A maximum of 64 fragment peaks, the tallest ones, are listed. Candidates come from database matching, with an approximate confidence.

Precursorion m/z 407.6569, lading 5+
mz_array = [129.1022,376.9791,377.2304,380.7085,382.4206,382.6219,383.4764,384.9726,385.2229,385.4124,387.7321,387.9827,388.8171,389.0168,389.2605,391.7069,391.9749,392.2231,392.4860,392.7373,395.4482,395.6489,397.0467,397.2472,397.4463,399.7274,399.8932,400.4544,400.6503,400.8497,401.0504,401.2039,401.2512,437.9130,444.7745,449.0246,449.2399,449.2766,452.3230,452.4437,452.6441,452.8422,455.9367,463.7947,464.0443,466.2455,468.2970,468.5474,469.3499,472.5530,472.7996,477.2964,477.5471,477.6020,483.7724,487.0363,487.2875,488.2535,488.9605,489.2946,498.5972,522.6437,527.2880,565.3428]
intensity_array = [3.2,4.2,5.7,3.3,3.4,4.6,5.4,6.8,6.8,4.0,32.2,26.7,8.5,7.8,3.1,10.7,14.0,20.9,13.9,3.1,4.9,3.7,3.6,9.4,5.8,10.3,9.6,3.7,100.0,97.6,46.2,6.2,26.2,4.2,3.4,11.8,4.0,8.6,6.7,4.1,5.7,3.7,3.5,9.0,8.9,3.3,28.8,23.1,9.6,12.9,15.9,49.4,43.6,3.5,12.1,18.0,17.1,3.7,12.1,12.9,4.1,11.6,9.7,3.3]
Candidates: unidentified
Neutral mass: 2033.248 Da

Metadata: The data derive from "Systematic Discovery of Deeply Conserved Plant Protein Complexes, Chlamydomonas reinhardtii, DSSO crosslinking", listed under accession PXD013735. Species of origin: Chlamydomonas reinhardtii. The sample: run type: fraction series; strain: UTEX 90; material: whole-cell native extract; treatment: DSSO crosslinking (0.5 mM, 1 hour); extract: size exclusion chromatography fraction of native extract; fraction: SEC fraction 16. Digestion: chymotrypsin. Fragmentation was carried out by CID, with Orbitrap Fusion Lumos as the instrument.